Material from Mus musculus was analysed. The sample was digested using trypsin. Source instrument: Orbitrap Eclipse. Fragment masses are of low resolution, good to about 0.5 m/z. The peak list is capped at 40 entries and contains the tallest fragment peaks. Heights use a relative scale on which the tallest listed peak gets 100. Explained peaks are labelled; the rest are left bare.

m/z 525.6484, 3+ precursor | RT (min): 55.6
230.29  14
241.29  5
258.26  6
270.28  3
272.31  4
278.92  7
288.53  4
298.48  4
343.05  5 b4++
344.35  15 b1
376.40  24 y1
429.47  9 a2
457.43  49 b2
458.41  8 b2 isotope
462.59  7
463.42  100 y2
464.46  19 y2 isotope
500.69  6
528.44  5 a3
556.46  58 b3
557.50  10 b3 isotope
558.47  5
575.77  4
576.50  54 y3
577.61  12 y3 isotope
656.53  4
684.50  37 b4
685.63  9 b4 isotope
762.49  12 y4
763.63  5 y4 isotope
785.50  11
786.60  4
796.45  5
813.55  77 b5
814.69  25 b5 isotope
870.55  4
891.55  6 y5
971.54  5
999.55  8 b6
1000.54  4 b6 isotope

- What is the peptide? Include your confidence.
  [TMT6plex]-NLVQEWLSK[TMT6plex]
P(correct): 99%
Lower-ranked matches: nothing close

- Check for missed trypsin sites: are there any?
  Missed sites: 0.